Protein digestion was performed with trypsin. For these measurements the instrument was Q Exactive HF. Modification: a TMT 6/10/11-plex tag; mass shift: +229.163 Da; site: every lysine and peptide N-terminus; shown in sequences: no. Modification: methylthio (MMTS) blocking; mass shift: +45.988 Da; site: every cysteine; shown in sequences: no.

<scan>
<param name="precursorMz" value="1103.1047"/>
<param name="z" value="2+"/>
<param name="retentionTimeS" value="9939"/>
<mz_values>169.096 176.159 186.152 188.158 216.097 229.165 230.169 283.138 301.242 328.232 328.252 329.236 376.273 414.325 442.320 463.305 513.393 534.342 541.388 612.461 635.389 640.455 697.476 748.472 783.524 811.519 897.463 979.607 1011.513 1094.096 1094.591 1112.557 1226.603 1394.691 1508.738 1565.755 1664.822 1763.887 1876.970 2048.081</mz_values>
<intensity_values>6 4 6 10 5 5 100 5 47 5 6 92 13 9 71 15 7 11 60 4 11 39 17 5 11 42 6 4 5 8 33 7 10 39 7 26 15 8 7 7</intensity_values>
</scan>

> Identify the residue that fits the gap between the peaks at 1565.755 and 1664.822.
Spacing 99.067 -> valine (V), residue mass 99.068.

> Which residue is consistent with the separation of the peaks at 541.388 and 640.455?
For a gap of 99.067, the match is valine (V), with residue mass 99.068.

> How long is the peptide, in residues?
Its length is 17 residues.

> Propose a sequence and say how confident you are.
VIVVGNPANTNCLTASK
ID confidence: secure
Runners-up: none found

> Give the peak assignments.
169.096 is int PA | 216.097 is int NT | 230.169 is whole tag | 283.138 is int NPA | 301.242 is a(1) | 329.236 is b(1) | 376.273 is y(1) | 414.325 is a(2) | 442.320 is b(2) | 463.305 is y(2) | 513.393 is a(3) | 534.342 is y(3) | 541.388 is b(3) | 612.461 is a(4) | 635.389 is y(4) | 640.455 is b(4) | 697.476 is b(5) | 748.472 is y(5) | 783.524 is a(6) | 811.519 is b(6) | 897.463 is y(6) | 979.607 is b(8) | 1011.513 is y(7) | 1094.096 is p-H2O^2 | 1094.591 is p-NH3^2 | 1112.557 is y(8) | 1226.603 is y(9) | 1394.691 is y(11) | 1508.738 is y(12) | 1565.755 is y(13) | 1664.822 is y(14) | 1763.887 is y(15) | 1876.970 is y(16)

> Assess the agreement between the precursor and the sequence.
Calculation gives m/z 1103.1104, hence an error of -5.2 ppm.

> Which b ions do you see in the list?
b1, b2, b3, b4, b5, b6 and b8.